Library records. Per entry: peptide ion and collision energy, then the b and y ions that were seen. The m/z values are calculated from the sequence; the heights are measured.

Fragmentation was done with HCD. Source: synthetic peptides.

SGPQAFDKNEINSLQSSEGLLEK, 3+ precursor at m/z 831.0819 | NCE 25
	862.452 = 100 <y8>
	990.510 = 74 <y9>
	775.420 = 33 <y7>
	694.826 = 23 <b13(2+)>
	830.923 = 21 <y15(2+)>
	559.345 = 20 <y5>
	1103.594 = 20 <y10>
	1190.626 = 20 <y11>
	389.239 = 19 <y3>
	815.397 = 15 <b15(2+)>
	276.155 = 15 <y2>
	651.310 = 15 <b12(2+)>
	751.368 = 12 <b14(2+)>
	495.759 = 12 <y9(2+)>
	688.388 = 11 <y6>
	594.288 = 10 <b11(2+)>
	147.113 = 9 <y1>
	1304.669 = 8 <y12>
	441.209 = 7 <b5>
	1301.612 = 6 <b12>
	552.301 = 6 <y10(2+)>
	1187.569 = 5 <b11>
	858.913 = 5 <b16(2+)>
	1501.728 = 5 <b14>
	370.172 = 4 <b4>
	1052.003 = 4 <b20(2+)>
	588.278 = 4 <b6>
	1388.644 = 4 <b13>
	502.324 = 3 <y4>
	995.461 = 3 <b19(2+)>
	652.838 = 3 <y12(2+)>
	595.817 = 3 <y11(2+)>
	1173.066 = 2 <b22(2+)>
	1108.545 = 2 <b21(2+)>
	537.746 = 2 <b10(2+)>
	1074.485 = 2 <b10>
	966.950 = 1 <b18(2+)>
	431.729 = 1 <y8(2+)>

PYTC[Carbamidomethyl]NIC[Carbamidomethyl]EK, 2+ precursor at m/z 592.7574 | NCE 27
	924.391 = 100 <y7>
	1087.455 = 41 <y8>
	261.123 = 32 <b2>
	823.344 = 23 <y6>
	436.186 = 15 <y3>
	663.313 = 8 <y5>
	362.171 = 8 <b3>
	147.113 = 7 <y1>
	544.231 = 7 <y8(2+)>
	749.329 = 6 <b6>
	549.270 = 5 <y4>
	276.155 = 4 <y2>
	1038.402 = 4 <b8>
	462.699 = 3 <y7(2+)>
	909.359 = 3 <b7>
	636.245 = 3 <b5>
	522.202 = 2 <b4>

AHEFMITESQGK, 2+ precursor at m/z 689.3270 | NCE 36
	209.103 = 100 <b2>
	338.146 = 47 <b3>
	419.225 = 26 <y4>
	649.315 = 21 <y6>
	204.134 = 20 <y2>
	1040.508 = 17 <y9>
	1169.551 = 14 <y10>
	485.214 = 12 <b4>
	616.255 = 12 <b5>
	762.399 = 10 <y7>
	893.440 = 10 <y8>
	548.267 = 9 <y5>
	332.193 = 7 <y3>
	147.113 = 6 <y1>
	729.339 = 6 <b6>
	653.808 = 5 <y11(2+)>

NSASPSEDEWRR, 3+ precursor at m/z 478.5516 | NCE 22
	616.786 = 100 <y10(2+)>
	581.268 = 70 <y9(2+)>
	537.752 = 66 <y8(2+)>
	660.302 = 32 <y11(2+)>
	202.082 = 19 <b2>
	273.119 = 6 <b3>
	457.204 = 3 <b5>
	489.225 = 3 <y7(2+)>
	360.151 = 3 <b4>
	323.675 = 2 <y4(2+)>
	381.188 = 2 <y5(2+)>
	646.342 = 1 <y4>
	259.153 = 1 <y3(2+)>
	175.119 = 1 <y1>
	517.299 = 1 <y3>
	445.709 = 1 <y6(2+)>

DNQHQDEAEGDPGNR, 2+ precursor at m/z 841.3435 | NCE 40
	443.236 = 100 <y4>
	175.119 = 6 <y1>
	495.195 = 5 <b4>
	1059.434 = 4 <y10>
	944.407 = 4 <y9>
	1187.492 = 4 <y11>
	230.077 = 3 <b2>
	815.364 = 2 <y8>
	623.253 = 2 <b5>
	615.284 = 2 <y6>
	358.136 = 2 <b3>
	738.280 = 2 <b6>
	744.327 = 1 <y7>
	867.323 = 1 <b7>
	662.779 = 1 <y12(2+)>
	1324.551 = 1 <y12>
	289.162 = 1 <y2>
	1124.424 = 1 <b10>
	1239.451 = 1 <b11>

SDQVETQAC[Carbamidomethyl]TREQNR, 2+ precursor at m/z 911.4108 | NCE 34
	810.381 = 100 <y13(2+)>
	632.297 = 35 <y10(2+)>
	331.125 = 29 <b3>
	175.119 = 18 <y1>
	417.220 = 10 <y3>
	430.193 = 9 <b4>
	546.263 = 7 <y4>
	203.066 = 7 <b2>
	559.236 = 6 <b5>
	1405.601 = 5 <b12>
	696.818 = 5 <y11(2+)>
	746.352 = 5 <y12(2+)>
	859.379 = 4 <b8>
	1647.703 = 4 <b14>
	289.162 = 3 <y2>

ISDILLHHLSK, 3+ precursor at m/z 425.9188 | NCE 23
	581.833 = 100 <y10(2+)>
	538.317 = 30 <y9(2+)>
	201.123 = 9 <b2>
	480.803 = 7 <y8(2+)>
	424.261 = 6 <y7(2+)>
	316.150 = 5 <b3>
	621.347 = 4 <y5>
	734.431 = 4 <y6>
	147.113 = 3 <y1>
	429.234 = 3 <b4>
	847.515 = 3 <y7>
	234.145 = 2 <y2>
	484.288 = 2 <y4>
	542.318 = 1 <b5>
	929.520 = 1 <b8>
	347.229 = 1 <y3>
	367.719 = 1 <y6(2+)>
	465.264 = 1 <b8(2+)>
	311.177 = 1 <y5(2+)>

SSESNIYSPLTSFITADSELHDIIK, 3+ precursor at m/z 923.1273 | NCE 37
	1241.637 = 100 <y11>
	625.367 = 64 <y5>
	954.525 = 43 <y8>
	1354.721 = 41 <y12>
	1069.552 = 38 <y9>
	738.451 = 36 <y6>
	1140.589 = 32 <y10>
	618.273 = 31 <b6>
	1588.822 = 30 <y14>
	147.113 = 28 <y1>
	304.114 = 28 <b3>
	175.071 = 28 <b2>
	1501.790 = 26 <y13>
	488.308 = 25 <y4>
	505.189 = 23 <b5>
	260.197 = 22 <y2>
	1689.869 = 21 <y15>
	391.146 = 15 <b4>
	373.281 = 11 <y3>
	950.507 = 11 <y17(2+)>
	621.322 = 7 <y11(2+)>
	570.798 = 6 <y10(2+)>
	845.438 = 6 <y15(2+)>
	313.187 = 5 <y5(2+)>
	751.398 = 5 <y13(2+)>

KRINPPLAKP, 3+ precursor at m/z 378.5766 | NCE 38
	116.071 = 100 <y1>
	512.330 = 50 <b4>
	305.195 = 29 <b5(2+)>
	285.203 = 13 <b2>
	609.383 = 13 <b5>
	244.166 = 11 <y2>
	398.287 = 11 <b3>
	353.722 = 9 <b6(2+)>
	525.340 = 9 <y5>
	315.203 = 7 <y3>
	428.287 = 6 <y4>
	263.173 = 5 <y5(2+)>
	819.520 = 5 <b7>
	890.557 = 3 <b8>
	622.392 = 3 <y6>
	256.669 = 3 <b4(2+)>
	311.700 = 1 <y6(2+)>

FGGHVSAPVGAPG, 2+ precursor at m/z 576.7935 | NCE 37
	173.092 = 100 <y2>
	656.315 = 16 <b7>
	399.178 = 10 <b4>
	498.246 = 9 <b5>
	585.278 = 5 <b6>
	909.458 = 5 <b10>
	980.495 = 3 <b11>
	244.129 = 2 <y3>
	377.188 = 2 <b8(2+)>
	852.436 = 1 <b9>
	753.368 = 1 <b8>

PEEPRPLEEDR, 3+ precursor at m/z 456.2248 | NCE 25
	635.307 = 100 <y10(2+)>
	506.265 = 83 <y8(2+)>
	570.786 = 57 <y9(2+)>
	227.103 = 17 <b2>
	356.145 = 13 <b3>
	175.119 = 8 <y1>
	596.778 = 6 <b10(2+)>
	290.146 = 6 <y2>
	758.368 = 4 <y6>
	305.153 = 3 <b5(2+)>
	539.264 = 3 <b9(2+)>
	474.743 = 2 <b8(2+)>
	419.188 = 2 <y3>
	548.231 = 2 <y4>
	379.688 = 1 <y6(2+)>
	457.738 = 1 <y7(2+)>
	410.222 = 1 <b7(2+)>
	661.315 = 1 <y5>
	609.299 = 1 <b5>

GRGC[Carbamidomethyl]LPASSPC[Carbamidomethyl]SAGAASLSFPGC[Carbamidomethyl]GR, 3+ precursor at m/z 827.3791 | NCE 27
	780.346 = 100 <y7>
	546.245 = 96 <y5>
	980.462 = 67 <y9>
	886.420 = 49 <b9>
	1051.499 = 47 <y10>
	693.314 = 46 <y6>
	893.430 = 34 <y8>
	1179.557 = 32 <y12>
	715.319 = 31 <b15(2+)>
	544.266 = 29 <b5>
	679.801 = 18 <b14(2+)>
	894.412 = 15 <b19(2+)>
	799.388 = 14 <b8>
	797.859 = 14 <y16(2+)>
	712.356 = 14 <b7>
	794.354 = 13 <b17(2+)>
	750.838 = 12 <b16(2+)>
	1250.595 = 8 <y13>
	1337.627 = 8 <y14>
	1122.536 = 8 <y11>
	968.936 = 7 <y20(2+)>
	232.140 = 6 <y2>
	615.771 = 6 <b12(2+)>
	651.290 = 6 <b13(2+)>
	850.896 = 6 <b18(2+)>
	1358.594 = 6 <b14>
	1301.573 = 5 <b13>
	449.193 = 5 <y4>
	1230.535 = 5 <b12>
	967.946 = 5 <b20(2+)>
	1143.503 = 4 <b11>
	273.626 = 4 <y5(2+)>
	1429.631 = 4 <b15>
	431.182 = 3 <b4>
	1594.710 = 3 <y16>
	175.119 = 3 <y1>
	490.735 = 3 <y9(2+)>
	561.772 = 2 <y11(2+)>